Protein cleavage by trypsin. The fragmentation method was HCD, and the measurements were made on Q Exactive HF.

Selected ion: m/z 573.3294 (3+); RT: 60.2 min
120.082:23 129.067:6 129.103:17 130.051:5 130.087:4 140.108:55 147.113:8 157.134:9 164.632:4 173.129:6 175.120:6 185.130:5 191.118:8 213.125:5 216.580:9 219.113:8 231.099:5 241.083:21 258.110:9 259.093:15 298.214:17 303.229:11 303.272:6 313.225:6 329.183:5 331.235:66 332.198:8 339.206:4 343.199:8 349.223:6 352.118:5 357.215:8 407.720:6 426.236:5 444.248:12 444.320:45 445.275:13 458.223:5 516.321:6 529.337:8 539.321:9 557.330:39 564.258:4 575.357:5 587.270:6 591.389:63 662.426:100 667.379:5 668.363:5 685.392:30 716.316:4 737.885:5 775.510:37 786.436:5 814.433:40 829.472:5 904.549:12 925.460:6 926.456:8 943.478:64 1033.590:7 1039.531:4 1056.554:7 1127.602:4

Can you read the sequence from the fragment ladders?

Precursor (3+) at m/z 573.3294: neutral mass 1716.966 Da.

y series read C-terminus first; origin at water plus a proton (19.018):
y1 147.113: +128.095 = K
y 331.235: +184.122 = a gap that may be A + L/I (this step gives no order)
y 444.320: +113.085 = L/I
y 591.389: +147.069 = F
y 662.426: +71.037 = A
y 775.510: +113.084 = L/I
y 904.549: +129.039 = E
y 1033.590: +129.041 = E
Step from the last y ion to MH+: 684.38 = unidentified residues

b series, reading in from the N-terminus, initial value a proton (1.007):
b 357.215: +356.208 = unidentified residues
b 444.248: +87.033 = S
b 557.330: +113.082 = L/I
b 685.392: +128.062 = Q
b 814.433: +129.041 = E
b 943.478: +129.045 = E
b 1056.554: +113.076 = L/I
b 1127.602: +71.048 = A

Putting the steps together: <gap 356.208>SLQEELAFL<gap 184.122>K. This is not a full sequence. Leu and Ile weigh the same, so both are written L.

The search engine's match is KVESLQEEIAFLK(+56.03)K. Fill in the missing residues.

KVE accounts for the 356.208 gap (calc. 356.206).
K(+56.03) accounts for the 184.122 gap (calc. 184.121).
Its calculated mass is 1716.966 Da, and the precursor gives 1716.966.

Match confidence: high
Peaks accounted for: F immonium (120.08); y1-H2O (129.10); y1-NH3 (130.09); y1 (147.11); internal IA-CO (157.13); internal IA (185.13); internal AF-CO (191.12); internal AF (219.11); internal EE-CO (231.10); internal EE-H2O (241.08); internal QE (258.11); internal EE (259.09); internal LK(+56.03) (298.21); y2-H2O (313.23); internal SLQ (329.18); y2 (331.24); internal IAF (332.20); b3-H2O (339.21); b6++ (343.20); b3 (357.22); b7++ (407.72); b4-H2O (426.24); b4 (444.25); y3 (444.32); internal ESLQ (458.22); internal AFLK(+56.03) (516.32); a5 (529.34); b5-H2O (539.32); b5 (557.33); y4 (591.39); y5 (662.43); b6-H2O (667.38); b6-NH3 (668.36); b6 (685.39); y6 (775.51); b13++ (786.44); b7 (814.43); y7 (904.55); b8-H2O (925.46); b8-NH3 (926.46); b8 (943.48); y8 (1033.59); b9-NH3 (1039.53); b9 (1056.55); b10 (1127.60)